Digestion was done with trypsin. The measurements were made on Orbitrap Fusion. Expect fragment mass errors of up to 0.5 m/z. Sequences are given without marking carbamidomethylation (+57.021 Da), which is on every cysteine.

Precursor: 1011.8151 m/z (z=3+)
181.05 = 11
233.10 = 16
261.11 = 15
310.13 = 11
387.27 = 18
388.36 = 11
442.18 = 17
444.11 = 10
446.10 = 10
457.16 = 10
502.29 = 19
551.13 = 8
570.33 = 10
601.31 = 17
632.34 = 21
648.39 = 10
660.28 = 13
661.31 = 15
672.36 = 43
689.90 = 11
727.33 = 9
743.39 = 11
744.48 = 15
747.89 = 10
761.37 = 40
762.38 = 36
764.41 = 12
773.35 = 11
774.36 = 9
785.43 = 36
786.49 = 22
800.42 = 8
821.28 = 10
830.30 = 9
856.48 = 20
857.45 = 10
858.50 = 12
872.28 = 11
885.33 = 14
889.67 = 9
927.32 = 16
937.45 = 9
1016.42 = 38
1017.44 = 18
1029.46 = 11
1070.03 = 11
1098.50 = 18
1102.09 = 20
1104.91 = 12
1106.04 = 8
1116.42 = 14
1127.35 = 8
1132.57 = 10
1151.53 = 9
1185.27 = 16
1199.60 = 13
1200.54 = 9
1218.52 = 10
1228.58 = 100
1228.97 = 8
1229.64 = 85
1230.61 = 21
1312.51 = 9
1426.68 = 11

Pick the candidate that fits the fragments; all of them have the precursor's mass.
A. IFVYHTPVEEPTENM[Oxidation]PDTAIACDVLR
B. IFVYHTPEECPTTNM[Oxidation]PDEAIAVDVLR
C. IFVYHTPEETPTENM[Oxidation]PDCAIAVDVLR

Choice C, IFVYHTPEETPTENM[Oxidation]PDCAIAVDVLR. b and y ions matched to peaks: 9 for A, 12 for B and 15 for C.

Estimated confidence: near certain, 99%
Peak labels:
* 1228.58 = y11
* 672.36 = y6
* 761.37 = b6
* 1016.42 = y9
* 785.43 = y7
* 786.49 = y7 isotope
* 632.34 = a5
* 856.48 = y8
* 502.29 = y4
* 387.27 = y3
* 1098.50 = b9-H2O
* 1017.44 = y9 isotope
* 601.31 = y5
* 233.10 = a2
* 261.11 = b2
* 1199.60 = b10-H2O
* 660.28 = b5
* 858.50 = b7
* 743.39 = b6-H2O
* 773.35 = b13 2+
* 857.45 = y8 isotope
* 1200.54 = b10-H2O isotope
* 830.30 = b14 2+